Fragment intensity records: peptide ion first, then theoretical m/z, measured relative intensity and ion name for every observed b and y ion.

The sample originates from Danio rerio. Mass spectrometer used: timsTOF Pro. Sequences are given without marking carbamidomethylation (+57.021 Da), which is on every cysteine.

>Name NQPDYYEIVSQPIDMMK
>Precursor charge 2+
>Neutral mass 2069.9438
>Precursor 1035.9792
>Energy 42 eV
#mz, I, Ion
243.109, 98, b2
340.162, 330, b3
409.194, 268, y3
455.188, 322, b4
524.221, 214, y4
618.252, 696, b5
637.305, 411, y5
734.358, 1000, y6
781.315, 794, b6
862.416, 428, y7
910.358, 196, b7
949.448, 652, y8
1023.442, 205, b8
1048.517, 420, y9
1122.510, 116, b9
1161.601, 312, y10
1209.542, 196, b10
1290.643, 366, y11
1337.601, 205, b11
1453.707, 98, y12

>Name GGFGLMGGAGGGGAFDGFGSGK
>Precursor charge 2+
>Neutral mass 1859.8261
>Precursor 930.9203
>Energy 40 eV
#mz, I, Ion
262.119, 658, b3
291.166, 421, y3
319.140, 474, b4
348.188, 790, y4
432.224, 1000, b5
495.256, 421, y5
552.278, 579, y6
563.265, 619, b6
620.286, 460, b7
667.305, 710, y7
677.308, 132, b8
748.345, 895, b9
805.366, 684, b10
814.373, 118, y8
862.388, 303, b11
885.410, 658, y9
919.409, 447, b12
942.432, 382, y10
976.431, 237, b13
999.453, 619, y11
1056.474, 132, y12
1113.496, 434, y13
1184.533, 316, y14
1194.536, 303, b15
1241.555, 118, y15
1298.576, 316, y16
1429.616, 118, y17

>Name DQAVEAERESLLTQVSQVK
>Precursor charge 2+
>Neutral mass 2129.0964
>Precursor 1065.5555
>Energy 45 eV
#mz, I, Ion
246.181, 1000, y2
315.130, 164, b3
374.240, 623, y3
414.198, 312, b4
461.272, 443, y4
560.340, 410, y5
688.399, 164, y6
743.321, 688, b7
789.446, 820, y7
902.531, 394, y8
1228.580, 394, b11
1442.712, 197, b13

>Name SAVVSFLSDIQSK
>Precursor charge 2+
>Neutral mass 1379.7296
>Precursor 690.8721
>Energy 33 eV
#mz, I, Ion
234.145, 46, y2
258.145, 374, b3
357.213, 214, b4
362.203, 125, y3
444.245, 330, b5
475.287, 346, y4
590.314, 300, y5
591.314, 199, b6
677.346, 1000, y6
704.398, 267, b7
790.430, 729, y7
791.430, 177, b8
906.457, 105, b9
937.499, 466, y8
1019.541, 22, b10
1024.531, 573, y9
1123.599, 98, y10
1222.668, 20, y11
1234.631, 55, b12

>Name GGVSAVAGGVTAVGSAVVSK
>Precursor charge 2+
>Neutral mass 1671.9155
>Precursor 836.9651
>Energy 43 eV
#mz, I, Ion
214.119, 300, b3
301.151, 488, b4
333.213, 188, y3
372.188, 612, b5
432.282, 462, y4
471.256, 587, b6
503.319, 1000, y5
542.293, 538, b7
590.351, 250, y6
599.315, 112, b8
647.372, 562, y7
656.336, 400, b9
746.441, 825, y8
755.405, 137, b10
817.478, 112, y9
856.452, 250, b11
918.525, 812, y10
927.489, 300, b12
1017.594, 112, y11
1026.558, 150, b13
1074.615, 337, y12
1083.579, 112, b14
1131.637, 600, y13
1202.674, 675, y14
1241.648, 575, b16
1301.742, 112, y15
1340.717, 262, b17

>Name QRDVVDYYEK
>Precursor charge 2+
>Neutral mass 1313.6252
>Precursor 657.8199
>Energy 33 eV
#mz, I, Ion
276.155, 169, y2
400.194, 40, b3
439.219, 313, y3
499.262, 263, b4
598.331, 230, b5
602.282, 360, y4
713.358, 1000, b6
717.309, 90, y5
816.377, 173, y6
876.421, 122, b7
1030.473, 43, y8
1039.484, 270, b8
1168.527, 108, b9
1186.574, 94, y9

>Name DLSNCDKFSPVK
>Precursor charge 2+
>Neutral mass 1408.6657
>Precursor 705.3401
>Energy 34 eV
#mz, I, Ion
316.150, 773, b3
343.234, 1000, y3
430.266, 493, y4
577.334, 493, y5
590.224, 867, b5
705.251, 707, b6
705.429, 320, y6
820.456, 400, y7
833.346, 133, b7
980.414, 267, b8
980.487, 347, y8
1067.446, 320, b9
1094.530, 360, y9
1164.499, 133, b10
1181.562, 733, y10

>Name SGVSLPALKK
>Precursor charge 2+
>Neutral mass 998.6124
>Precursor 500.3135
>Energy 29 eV
#mz, I, Ion
244.129, 136, b3
275.208, 154, y2
331.161, 165, b4
388.292, 204, y3
444.245, 41, b5
459.329, 128, y4
541.298, 82, b6
556.382, 1000, y5
612.335, 72, b7
669.466, 401, y6
725.419, 43, b8
756.498, 769, y7
855.566, 93, y8
912.588, 47, y9

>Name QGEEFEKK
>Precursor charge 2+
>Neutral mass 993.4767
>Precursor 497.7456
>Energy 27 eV
#mz, I, Ion
275.208, 653, y2
315.130, 340, b3
404.250, 694, y3
444.173, 136, b4
551.319, 673, y4
591.241, 204, b5
680.361, 1000, y5
720.284, 75, b6
809.404, 286, y6
848.378, 150, b7
866.425, 517, y7

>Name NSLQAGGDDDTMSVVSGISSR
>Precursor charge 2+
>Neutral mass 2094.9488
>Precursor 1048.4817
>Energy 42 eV
#mz, I, Ion
262.151, 351, y2
315.166, 103, b3
349.183, 536, y3
443.225, 227, b4
462.267, 217, y4
514.262, 649, b5
519.289, 845, y5
571.283, 258, b6
606.321, 1000, y6
628.305, 423, b7
705.389, 361, y7
743.332, 93, b8
804.457, 124, y8
891.489, 485, y9
973.386, 93, b10
1205.474, 268, b12
1292.506, 103, b13
1490.643, 93, b15

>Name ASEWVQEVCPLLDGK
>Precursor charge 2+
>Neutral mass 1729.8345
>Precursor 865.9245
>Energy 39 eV
#mz, I, Ion
204.134, 845, y2
288.119, 507, b3
319.161, 831, y3
432.245, 1000, y4
474.198, 676, b4
573.267, 479, b5
642.382, 507, y6
701.325, 662, b6
802.413, 465, y7
830.368, 169, b7
901.481, 634, y8
929.436, 141, b8
1030.524, 296, y9
1089.467, 127, b9
1158.582, 465, y10
1257.651, 324, y11
1299.604, 169, b11

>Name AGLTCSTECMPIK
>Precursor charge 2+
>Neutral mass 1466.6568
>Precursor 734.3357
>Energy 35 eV
#mz, I, Ion
242.150, 803, b3
260.197, 1000, y2
343.198, 333, b4
357.250, 833, y3
488.290, 924, y4
648.321, 742, y5
777.363, 470, y6
878.411, 879, y7
965.443, 136, y8
1125.474, 606, y9
1226.521, 182, y10

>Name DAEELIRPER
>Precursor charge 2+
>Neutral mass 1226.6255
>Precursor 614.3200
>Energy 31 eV
#mz, I, Ion
304.162, 323, y2
316.114, 657, b3
401.214, 1000, y3
445.157, 879, b4
557.315, 232, y4
558.241, 818, b5
670.399, 303, y5
671.325, 242, b6
783.484, 263, y6
827.426, 384, b7
912.526, 354, y7
1053.521, 424, b9

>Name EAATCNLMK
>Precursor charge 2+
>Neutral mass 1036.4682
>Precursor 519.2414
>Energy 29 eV
#mz, I, Ion
278.153, 1000, y2
391.237, 373, y3
505.280, 813, y4
647.245, 153, b6
665.311, 796, y5
766.359, 458, y6
837.396, 661, y7
908.433, 153, y8